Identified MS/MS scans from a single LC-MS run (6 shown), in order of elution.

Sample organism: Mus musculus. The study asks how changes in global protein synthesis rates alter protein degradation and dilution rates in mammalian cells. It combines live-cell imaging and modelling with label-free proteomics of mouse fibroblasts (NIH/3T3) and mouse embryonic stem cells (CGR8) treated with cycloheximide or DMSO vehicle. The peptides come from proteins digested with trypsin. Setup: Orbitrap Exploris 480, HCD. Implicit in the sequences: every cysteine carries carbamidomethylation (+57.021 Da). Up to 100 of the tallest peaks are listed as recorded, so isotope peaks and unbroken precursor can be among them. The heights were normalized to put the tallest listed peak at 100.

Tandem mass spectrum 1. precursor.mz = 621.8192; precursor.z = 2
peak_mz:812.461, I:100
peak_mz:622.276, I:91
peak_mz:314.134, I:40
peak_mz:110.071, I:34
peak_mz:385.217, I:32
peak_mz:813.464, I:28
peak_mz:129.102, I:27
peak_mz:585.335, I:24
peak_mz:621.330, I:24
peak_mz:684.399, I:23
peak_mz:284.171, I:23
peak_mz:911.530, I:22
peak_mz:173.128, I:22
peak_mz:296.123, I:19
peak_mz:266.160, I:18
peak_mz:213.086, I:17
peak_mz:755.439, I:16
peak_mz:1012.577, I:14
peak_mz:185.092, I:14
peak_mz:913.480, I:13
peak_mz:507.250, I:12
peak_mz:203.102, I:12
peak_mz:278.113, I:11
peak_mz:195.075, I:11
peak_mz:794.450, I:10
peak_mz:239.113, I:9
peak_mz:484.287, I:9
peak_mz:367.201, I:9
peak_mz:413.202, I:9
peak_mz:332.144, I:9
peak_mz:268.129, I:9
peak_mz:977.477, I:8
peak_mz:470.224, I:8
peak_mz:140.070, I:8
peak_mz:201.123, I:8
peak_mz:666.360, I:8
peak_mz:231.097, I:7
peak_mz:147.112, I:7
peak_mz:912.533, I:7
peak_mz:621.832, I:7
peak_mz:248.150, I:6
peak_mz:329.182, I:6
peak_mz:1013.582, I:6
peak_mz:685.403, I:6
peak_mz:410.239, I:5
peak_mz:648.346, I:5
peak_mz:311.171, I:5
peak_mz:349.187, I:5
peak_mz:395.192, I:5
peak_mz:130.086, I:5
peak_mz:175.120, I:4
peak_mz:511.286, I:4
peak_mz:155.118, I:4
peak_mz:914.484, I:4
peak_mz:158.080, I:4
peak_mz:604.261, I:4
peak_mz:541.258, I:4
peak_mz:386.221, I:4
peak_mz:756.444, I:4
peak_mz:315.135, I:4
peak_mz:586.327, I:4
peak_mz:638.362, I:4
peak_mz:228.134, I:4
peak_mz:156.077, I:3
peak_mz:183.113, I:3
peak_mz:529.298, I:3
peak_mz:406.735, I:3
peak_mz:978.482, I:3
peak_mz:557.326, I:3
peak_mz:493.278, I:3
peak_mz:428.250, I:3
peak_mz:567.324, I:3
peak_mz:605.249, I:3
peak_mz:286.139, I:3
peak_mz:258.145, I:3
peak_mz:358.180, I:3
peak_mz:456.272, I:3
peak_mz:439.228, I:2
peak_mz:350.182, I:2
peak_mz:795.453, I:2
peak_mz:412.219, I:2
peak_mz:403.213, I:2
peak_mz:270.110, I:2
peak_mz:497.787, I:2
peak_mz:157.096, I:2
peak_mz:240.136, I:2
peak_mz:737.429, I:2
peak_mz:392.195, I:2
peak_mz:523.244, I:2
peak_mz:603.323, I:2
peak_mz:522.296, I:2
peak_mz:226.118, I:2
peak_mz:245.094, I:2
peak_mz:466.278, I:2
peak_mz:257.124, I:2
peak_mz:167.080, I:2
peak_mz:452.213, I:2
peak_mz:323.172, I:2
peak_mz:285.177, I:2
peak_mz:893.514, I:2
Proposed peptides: {"HKPM[Oxidation]LIDMNK": 0.90}
Formula: C53H91N15O15S2 | Share of listed intensity explained: 14% | Bonds covered: 4 of 9 | Protein match: Plectin (Plec, Q9QXS1) | Measured neutral mass: 1241.624 Da | Order taken from the database: H1-K2, P3-M4, L5-D7, M8-N9
Peak identities: 147.11: y1, 392.20: y3, 367.20: y6++, 977.48: y8, 266.16: b2, 129.10: y1-H2O, 130.09: y1-NH3, 913.48: y8-CH4SO, 248.15: b2-H2O, 110.07: H immonium, 914.48: y8-CH4SO isotope, 978.48: y8 isotope

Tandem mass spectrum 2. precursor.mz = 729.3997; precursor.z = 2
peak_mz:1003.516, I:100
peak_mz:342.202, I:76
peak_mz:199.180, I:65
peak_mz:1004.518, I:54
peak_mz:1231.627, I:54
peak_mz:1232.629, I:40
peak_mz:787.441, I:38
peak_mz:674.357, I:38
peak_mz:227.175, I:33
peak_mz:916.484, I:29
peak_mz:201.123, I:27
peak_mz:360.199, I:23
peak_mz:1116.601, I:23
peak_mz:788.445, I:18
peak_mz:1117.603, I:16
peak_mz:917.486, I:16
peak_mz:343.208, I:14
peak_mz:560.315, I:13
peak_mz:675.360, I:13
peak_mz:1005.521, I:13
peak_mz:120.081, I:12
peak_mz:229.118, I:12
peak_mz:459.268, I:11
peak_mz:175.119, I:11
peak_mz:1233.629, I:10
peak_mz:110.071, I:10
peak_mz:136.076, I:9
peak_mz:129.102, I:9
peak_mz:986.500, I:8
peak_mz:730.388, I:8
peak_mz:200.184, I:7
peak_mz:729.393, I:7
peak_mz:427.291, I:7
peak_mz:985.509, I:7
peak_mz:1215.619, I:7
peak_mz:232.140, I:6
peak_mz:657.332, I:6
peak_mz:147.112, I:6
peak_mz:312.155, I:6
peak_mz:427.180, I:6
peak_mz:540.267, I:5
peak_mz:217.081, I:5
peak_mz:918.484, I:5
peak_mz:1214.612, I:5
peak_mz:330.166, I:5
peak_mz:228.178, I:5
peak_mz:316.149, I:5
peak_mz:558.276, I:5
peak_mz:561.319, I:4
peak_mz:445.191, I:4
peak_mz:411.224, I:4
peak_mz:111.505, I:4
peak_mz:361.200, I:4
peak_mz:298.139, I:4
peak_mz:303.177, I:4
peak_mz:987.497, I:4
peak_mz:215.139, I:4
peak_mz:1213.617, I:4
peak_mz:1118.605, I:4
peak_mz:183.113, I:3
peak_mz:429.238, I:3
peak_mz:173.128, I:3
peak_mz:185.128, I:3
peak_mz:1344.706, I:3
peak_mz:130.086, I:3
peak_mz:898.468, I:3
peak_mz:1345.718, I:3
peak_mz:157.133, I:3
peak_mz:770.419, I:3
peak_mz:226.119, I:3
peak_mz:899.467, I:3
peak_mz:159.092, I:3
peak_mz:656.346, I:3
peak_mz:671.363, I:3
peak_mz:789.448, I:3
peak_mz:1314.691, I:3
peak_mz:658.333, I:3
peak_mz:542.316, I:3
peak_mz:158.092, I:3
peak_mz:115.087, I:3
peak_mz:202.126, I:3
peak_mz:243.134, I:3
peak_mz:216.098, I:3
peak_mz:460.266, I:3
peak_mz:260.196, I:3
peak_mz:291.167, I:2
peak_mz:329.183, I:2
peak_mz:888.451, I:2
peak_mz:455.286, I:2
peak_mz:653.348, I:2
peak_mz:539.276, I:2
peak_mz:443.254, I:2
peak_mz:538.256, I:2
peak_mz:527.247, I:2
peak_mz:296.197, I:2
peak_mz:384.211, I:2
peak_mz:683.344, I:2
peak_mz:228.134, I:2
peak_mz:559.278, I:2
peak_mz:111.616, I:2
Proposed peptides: {"LLDISELNTVGAGR": 0.99}
Formula: C62H108N18O22 | Share of listed intensity explained: 86% | Bonds covered: 13 of 13 | Protein match: Negative elongation factor A (Nelfa, Q8BG30) | Measured neutral mass: 1456.785 Da | Order taken from the database: none
Peak identities: 175.12: y1, 232.14: y2, 303.18: y3, 360.20: y4, 459.27: y5, 560.32: y6, 674.36: y7, 787.44: y8, 916.48: y9, 1003.52: y10, 1116.60: y11, 1231.63: y12, 1344.71: y13, 227.18: b2, 342.20: b3, 455.29: b4, 542.32: b5, 671.36: b6, 158.09: y1-NH3, 656.35: y7-H2O, 657.33: y7-NH3, 770.42: y8-NH3, 898.47: y9-H2O, 985.51: y10-H2O, 1213.62: y12-H2O, 653.35: b6-H2O, 199.18: a2, 427.29: a4, 173.13: int(IS-CO), 183.11: int(IS-H2O), 201.12: int(IS), 215.14: int(EL-CO), 216.10: int(NT), 217.08: int(SE), 228.13: int(LN), 229.12: int(LD), 243.13: int(EL), 298.14: int(DIS-H2O), 312.16: int(ISE-H2O), 316.15: int(DIS), 329.18: int(LNT), 330.17: int(ISE), 445.19: int(DISE), 200.18: a2 isotope, 202.13: int(IS) isotope, 228.18: b2 isotope, 343.21: b3 isotope, 361.20: y4 isotope, 561.32: y6 isotope, 658.33: y7-NH3 isotope, 675.36: y7 isotope, 788.45: y8 isotope, 789.45: y8 2nd isotope, 899.47: y9-H2O isotope, 917.49: y9 isotope, 918.48: y9 2nd isotope, 1004.52: y10 isotope, 1005.52: y10 2nd isotope, 1117.60: y11 isotope, 1118.61: y11 2nd isotope, 1214.61: y12-H2O isotope, 1215.62: y12-H2O 2nd isotope, 1232.63: y12 isotope, 1233.63: y12 2nd isotope, 1345.72: y13 isotope

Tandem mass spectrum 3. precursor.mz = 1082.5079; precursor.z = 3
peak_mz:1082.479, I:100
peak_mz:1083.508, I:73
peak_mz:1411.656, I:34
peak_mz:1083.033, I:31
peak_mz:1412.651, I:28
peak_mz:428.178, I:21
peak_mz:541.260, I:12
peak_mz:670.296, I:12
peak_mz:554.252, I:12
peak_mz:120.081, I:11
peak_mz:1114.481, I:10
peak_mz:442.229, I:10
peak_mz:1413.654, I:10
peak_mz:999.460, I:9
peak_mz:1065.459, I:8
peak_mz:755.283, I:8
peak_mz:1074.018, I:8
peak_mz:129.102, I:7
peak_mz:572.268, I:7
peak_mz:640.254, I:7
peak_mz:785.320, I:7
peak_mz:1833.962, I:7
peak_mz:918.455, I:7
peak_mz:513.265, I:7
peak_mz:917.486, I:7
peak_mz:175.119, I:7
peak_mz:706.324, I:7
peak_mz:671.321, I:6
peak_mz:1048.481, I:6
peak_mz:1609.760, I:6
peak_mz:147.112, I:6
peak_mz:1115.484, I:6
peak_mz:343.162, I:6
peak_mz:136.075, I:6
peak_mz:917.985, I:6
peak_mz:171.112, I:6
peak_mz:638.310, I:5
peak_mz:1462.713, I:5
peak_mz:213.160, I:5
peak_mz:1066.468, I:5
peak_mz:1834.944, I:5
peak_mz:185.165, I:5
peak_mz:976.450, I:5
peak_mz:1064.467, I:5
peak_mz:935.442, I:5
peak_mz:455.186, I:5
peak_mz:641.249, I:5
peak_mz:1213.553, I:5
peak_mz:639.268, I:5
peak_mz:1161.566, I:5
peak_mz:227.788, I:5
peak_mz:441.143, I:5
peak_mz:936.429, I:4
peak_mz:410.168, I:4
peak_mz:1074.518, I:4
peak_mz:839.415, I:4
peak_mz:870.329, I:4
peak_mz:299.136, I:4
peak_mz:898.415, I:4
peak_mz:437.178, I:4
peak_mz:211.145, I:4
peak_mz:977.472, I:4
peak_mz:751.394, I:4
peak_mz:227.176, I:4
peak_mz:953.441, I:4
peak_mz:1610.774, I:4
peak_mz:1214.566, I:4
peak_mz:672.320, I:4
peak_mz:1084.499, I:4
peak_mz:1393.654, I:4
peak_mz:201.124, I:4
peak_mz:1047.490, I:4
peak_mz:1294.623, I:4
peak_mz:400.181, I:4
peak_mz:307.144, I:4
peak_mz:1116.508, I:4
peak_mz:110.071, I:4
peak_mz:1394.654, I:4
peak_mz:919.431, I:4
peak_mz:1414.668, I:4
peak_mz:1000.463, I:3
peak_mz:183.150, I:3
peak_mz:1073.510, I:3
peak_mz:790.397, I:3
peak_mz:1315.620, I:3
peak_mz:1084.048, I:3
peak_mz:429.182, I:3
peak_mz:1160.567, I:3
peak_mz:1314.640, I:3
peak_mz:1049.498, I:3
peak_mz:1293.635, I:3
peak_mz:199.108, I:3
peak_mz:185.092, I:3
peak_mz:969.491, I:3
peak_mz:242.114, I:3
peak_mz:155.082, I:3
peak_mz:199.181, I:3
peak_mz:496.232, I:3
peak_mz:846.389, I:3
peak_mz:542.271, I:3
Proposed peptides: {"QMLTSSFASMPLPGSGEIPTVDTIDSYMNR": 0.90}
Formula: C139H221N35O48S3 | Share of listed intensity explained: 31% | Bonds covered: 10 of 29 | Protein match: High mobility group protein 20A (Hmg20a, Q9DC33) | Measured neutral mass: 3244.502 Da | Order taken from the database: Q1-S9, M10-L12, P13-I18, P19-T20, S26-N29
Peak identities: 175.12: y1, 670.30: y5, 785.32: y6, 898.42: y7, 999.46: y8, 1114.48: y9, 1213.55: y10, 1411.66: y12, 706.32: y12++, 976.45: y18++, 953.44: b9, 1294.62: b12, 1393.65: y12-H2O, 919.43: y17-NH3++, 935.44: b9-H2O, 936.43: b9-NH3, 242.11: int(PGS), 299.14: int(PGSG), 428.18: int(PGSGE), 541.26: int(PGSGEI), 120.08: F immonium, 136.08: Y immonium, 429.18: int(PGSGE) isotope, 1000.46: y8 isotope, 1115.48: y9 isotope, 1214.57: y10 isotope, 1394.65: y12-H2O isotope, 1412.65: y12 isotope, 1413.65: y12 2nd isotope, 1414.67: y12 3rd isotope

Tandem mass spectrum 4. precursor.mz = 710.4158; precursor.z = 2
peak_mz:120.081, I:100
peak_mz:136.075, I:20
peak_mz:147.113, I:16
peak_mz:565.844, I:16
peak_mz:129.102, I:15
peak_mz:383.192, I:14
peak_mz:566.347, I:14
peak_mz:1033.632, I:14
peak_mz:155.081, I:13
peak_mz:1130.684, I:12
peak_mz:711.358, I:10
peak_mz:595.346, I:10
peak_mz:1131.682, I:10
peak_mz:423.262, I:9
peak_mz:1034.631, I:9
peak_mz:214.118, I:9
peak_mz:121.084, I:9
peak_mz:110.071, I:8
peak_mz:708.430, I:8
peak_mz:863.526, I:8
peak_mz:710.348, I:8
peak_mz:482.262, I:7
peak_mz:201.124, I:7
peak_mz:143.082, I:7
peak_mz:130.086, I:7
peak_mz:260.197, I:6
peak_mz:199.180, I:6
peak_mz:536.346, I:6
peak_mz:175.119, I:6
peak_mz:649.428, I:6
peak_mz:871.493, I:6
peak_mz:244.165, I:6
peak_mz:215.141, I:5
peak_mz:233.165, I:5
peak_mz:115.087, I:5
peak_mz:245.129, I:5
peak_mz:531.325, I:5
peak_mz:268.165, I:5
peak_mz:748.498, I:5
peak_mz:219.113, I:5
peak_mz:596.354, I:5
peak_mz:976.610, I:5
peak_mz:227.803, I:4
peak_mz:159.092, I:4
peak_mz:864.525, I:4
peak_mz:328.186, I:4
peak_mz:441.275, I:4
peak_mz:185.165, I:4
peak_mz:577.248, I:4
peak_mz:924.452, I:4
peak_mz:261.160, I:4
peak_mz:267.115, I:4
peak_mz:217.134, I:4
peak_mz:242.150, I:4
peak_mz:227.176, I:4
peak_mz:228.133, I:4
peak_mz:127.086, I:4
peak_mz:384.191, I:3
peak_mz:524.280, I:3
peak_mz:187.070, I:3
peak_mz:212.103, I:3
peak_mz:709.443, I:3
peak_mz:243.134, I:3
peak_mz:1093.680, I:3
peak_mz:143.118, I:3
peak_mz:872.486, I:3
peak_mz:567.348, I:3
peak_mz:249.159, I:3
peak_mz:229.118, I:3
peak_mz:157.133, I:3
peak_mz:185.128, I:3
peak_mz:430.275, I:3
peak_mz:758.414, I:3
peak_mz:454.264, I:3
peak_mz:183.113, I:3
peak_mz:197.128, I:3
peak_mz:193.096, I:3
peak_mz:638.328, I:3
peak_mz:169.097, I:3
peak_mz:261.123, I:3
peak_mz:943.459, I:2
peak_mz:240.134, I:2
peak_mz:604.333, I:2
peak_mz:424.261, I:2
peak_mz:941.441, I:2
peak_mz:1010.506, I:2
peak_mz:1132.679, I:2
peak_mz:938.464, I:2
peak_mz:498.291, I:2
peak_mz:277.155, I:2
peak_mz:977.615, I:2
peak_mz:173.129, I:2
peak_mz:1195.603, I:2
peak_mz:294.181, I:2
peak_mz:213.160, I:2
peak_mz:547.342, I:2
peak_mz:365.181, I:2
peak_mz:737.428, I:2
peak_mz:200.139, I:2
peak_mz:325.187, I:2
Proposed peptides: {"AAFPGLDVLIYLK": 0.99}
Formula: C70H110N14O17 | Share of listed intensity explained: 67% | Bonds covered: 11 of 12 | Protein match: Nucleolar protein 14 (Nop14, Q8R3N1) | Measured neutral mass: 1418.817 Da | Order taken from the database: none
Peak identities: 147.11: y1, 260.20: y2, 423.26: y3, 536.35: y4, 649.43: y5, 748.50: y6, 863.53: y7, 976.61: y8, 1033.63: y9, 1130.68: y10, 565.84: y10++, 143.08: b2, 129.10: y1-H2O, 130.09: y1-NH3, 115.09: a2, 127.09: int(PG-CO), 155.08: int(PG), 185.17: int(VL-CO), 199.18: int(LI-CO), 201.12: int(LD-CO), 213.16: int(VL), 217.13: int(FP-CO), 219.11: int(AF), 227.18: int(LI), 229.12: int(LD), 245.13: int(FP), 249.16: int(IY-CO), 268.17: int(PGL), 277.16: int(IY), 328.19: int(LDV), 383.19: int(PGLD), 441.28: int(LDVL), 482.26: int(PGLDV), 595.35: int(PGLDVL), 120.08: F immonium, 136.08: Y immonium, 121.08: F immonium isotope, 566.35: y10++ isotope, 596.35: int(PGLDVL) isotope, 864.53: y7 isotope, 977.62: y8 isotope, 1034.63: y9 isotope, 1131.68: y10 isotope, 1132.68: y10 2nd isotope

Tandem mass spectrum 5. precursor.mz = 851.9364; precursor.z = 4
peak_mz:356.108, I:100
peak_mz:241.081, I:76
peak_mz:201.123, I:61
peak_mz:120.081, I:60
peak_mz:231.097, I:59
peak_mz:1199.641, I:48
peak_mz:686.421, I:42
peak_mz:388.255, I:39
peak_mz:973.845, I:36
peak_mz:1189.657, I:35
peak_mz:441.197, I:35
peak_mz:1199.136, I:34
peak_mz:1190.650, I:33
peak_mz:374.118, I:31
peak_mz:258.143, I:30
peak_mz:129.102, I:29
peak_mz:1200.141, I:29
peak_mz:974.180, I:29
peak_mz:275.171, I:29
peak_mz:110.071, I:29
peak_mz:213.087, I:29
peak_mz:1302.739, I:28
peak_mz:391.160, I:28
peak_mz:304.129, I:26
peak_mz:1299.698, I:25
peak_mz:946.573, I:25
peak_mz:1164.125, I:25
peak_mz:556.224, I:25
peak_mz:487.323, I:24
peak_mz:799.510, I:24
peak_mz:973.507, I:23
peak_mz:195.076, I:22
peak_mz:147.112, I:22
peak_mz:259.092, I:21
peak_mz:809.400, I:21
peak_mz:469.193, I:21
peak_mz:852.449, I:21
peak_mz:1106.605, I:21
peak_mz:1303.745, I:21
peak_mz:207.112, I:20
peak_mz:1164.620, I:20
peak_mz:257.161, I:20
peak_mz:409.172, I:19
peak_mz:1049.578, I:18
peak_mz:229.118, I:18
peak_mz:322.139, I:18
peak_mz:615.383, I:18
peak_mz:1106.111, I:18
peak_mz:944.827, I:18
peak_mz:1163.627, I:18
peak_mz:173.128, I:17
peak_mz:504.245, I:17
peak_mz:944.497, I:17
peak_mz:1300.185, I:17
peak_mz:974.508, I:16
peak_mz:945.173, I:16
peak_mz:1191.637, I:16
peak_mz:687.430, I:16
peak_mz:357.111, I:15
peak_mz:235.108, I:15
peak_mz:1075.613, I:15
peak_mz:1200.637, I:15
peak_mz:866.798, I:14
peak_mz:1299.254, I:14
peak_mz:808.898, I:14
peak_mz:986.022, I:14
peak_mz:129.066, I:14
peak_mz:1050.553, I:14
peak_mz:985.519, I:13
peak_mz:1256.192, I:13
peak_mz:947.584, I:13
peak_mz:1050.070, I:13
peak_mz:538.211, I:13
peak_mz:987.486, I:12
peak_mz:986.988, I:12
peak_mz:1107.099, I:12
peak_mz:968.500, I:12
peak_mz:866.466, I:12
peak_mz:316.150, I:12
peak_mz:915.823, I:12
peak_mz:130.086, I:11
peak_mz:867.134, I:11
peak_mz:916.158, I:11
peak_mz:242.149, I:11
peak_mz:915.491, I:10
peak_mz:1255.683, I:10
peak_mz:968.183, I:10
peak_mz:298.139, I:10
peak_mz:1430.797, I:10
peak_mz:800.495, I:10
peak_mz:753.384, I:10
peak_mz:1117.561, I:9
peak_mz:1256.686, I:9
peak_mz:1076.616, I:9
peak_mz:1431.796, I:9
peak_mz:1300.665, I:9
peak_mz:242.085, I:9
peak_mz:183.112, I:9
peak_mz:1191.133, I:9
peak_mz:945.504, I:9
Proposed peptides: {"EEDLSSFSIADLKDLSSHQLNEFLAQVLQK": 0.99}
Formula: C150H238N38O52 | Share of listed intensity explained: 80% | Bonds covered: 24 of 29 | Protein match: Leukotriene A-4 hydrolase (Lta4h, P24527) | Measured neutral mass: 3403.716 Da | Order taken from the database: D14-H18
Peak identities: 147.11: y1, 275.17: y2, 388.26: y3, 487.32: y4, 615.38: y5, 686.42: y6, 799.51: y7, 946.57: y8, 1075.61: y9, 1189.66: y10, 1302.74: y11, 1430.80: y12, 985.52: y17++, 1049.58: y18++, 1106.11: y19++, 1163.63: y20++, 1199.14: y21++, 1255.68: y22++, 866.47: y23+++, 915.49: y24+++, 944.50: y25+++, 973.51: y26+++, 259.09: b2, 374.12: b3, 129.10: y1-H2O, 130.09: y1-NH3, 257.16: y2-H2O, 258.14: y2-NH3, 241.08: b2-H2O, 356.11: b3-H2O, 469.19: b4-H2O, 556.22: b5-H2O, 231.10: a2, 173.13: int(LS-CO), 183.11: int(LS-H2O), 201.12: int(LS), 207.11: int(SF-CO), 229.12: int(DL), 235.11: int(SF), 242.15: int(QL), 298.14: int(DLS-H2O), 304.13: int(SSF-H2O), 316.15: int(DLS), 322.14: int(SSF), 391.16: int(NEF), 409.17: int(SSFS), 504.25: int(LNEF), 110.07: H immonium, 120.08: F immonium, 242.09: b2-H2O isotope, 357.11: b3-H2O isotope, 687.43: y6 isotope, 866.80: y23+++ isotope, 867.13: y23+++ 2nd isotope, 915.82: y24+++ isotope, 916.16: y24+++ 2nd isotope, 944.83: y25+++ isotope, 947.58: y8 isotope, 973.85: y26+++ isotope, 974.18: y26+++ 2nd isotope, 974.51: y26+++ 3rd isotope, 986.02: y17++ isotope, 1076.62: y9 isotope, 1106.61: y19++ isotope, 1107.10: y19++ 2nd isotope, 1164.13: y20++ isotope, 1164.62: y20++ 2nd isotope, 1199.64: y21++ isotope, 1200.14: y21++ 2nd isotope, 1200.64: y21++ 3rd isotope, 1256.19: y22++ isotope, 1256.69: y22++ 2nd isotope, 1303.75: y11 isotope, 1431.80: y12 isotope

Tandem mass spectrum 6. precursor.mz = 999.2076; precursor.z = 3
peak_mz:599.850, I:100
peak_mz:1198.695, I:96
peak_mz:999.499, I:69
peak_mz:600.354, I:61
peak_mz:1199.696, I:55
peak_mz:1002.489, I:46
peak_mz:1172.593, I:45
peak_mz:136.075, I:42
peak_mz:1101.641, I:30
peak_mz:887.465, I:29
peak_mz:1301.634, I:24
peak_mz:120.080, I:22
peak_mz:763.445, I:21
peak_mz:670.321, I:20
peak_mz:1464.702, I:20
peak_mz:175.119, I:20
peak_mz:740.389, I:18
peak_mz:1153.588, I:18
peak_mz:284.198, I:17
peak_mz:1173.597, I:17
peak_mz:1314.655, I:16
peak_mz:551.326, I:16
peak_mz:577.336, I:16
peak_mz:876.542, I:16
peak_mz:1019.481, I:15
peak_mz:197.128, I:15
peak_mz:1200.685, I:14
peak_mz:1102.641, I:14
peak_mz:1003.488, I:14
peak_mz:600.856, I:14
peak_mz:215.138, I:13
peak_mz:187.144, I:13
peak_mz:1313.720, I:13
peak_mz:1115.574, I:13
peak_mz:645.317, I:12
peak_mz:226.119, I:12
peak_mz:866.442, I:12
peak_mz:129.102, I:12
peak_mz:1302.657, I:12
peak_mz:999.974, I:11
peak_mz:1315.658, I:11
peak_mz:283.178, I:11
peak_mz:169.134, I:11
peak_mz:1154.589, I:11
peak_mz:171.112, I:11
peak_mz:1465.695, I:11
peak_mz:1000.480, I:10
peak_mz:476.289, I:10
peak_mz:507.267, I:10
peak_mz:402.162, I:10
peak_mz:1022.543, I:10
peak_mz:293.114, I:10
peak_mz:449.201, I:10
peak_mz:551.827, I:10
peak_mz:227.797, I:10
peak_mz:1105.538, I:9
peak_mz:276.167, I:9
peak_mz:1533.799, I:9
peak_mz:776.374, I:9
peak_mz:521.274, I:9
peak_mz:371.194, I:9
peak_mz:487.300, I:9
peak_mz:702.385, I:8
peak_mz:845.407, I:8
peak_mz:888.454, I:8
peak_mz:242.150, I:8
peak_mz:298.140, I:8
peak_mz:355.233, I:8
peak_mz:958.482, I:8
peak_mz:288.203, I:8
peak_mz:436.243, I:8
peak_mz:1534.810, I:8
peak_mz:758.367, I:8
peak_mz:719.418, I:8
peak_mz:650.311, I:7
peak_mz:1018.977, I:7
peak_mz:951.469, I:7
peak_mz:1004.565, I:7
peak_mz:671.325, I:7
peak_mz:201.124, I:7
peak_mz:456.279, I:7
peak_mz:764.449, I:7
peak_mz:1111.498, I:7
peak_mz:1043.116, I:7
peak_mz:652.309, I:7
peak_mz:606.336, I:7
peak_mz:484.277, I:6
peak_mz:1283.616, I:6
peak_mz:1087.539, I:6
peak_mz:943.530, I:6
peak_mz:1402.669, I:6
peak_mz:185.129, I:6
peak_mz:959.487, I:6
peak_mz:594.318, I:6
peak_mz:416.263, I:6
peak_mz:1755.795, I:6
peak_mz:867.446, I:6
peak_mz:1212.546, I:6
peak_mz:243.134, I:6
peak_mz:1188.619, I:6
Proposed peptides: {"GLLAEPGPSSLMPVLGYDPPQLYLAQLR": 0.99}
Formula: C138H219N33O39S | Share of listed intensity explained: 43% | Bonds covered: 16 of 27 | Protein match: Nucleolar protein 6 (Nol6, Q8R5K4) | Measured neutral mass: 2994.601 Da | Order taken from the database: G1-L2, P6-L11, P13-L15, G16-Y17, P20-Q21, Y23-L24
Peak identities: 175.12: y1, 288.20: y2, 416.26: y3, 487.30: y4, 763.45: y6, 876.54: y7, 1101.64: y9, 551.33: y9++, 1198.70: y10, 599.85: y10++, 1313.72: y11, 1533.80: y13, 171.11: b2, 284.20: b3, 355.23: b4, 484.28: b5, 1022.54: b11, 1153.59: b12, 456.28: a5, 298.14: int(AEP), 449.20: int(LGYD), 136.08: Y immonium, 551.83: y9++ isotope, 600.35: y10++ isotope, 600.86: y10++ 2nd isotope, 764.45: y6 isotope, 1102.64: y9 isotope, 1154.59: b12 isotope, 1199.70: y10 isotope, 1534.81: y13 isotope
Looks chimeric with: TLSSSTQASIEIDSLYEGIDFYTSITR (3+, m/z 999.82): 215.14: b2, 276.17: y2, 740.39: y6, 776.37: b8, 887.47: y7, 1002.49: y8, 1105.54: b11, 1115.57: y9, 1172.59: y10, 1301.63: y11, 1464.70: y12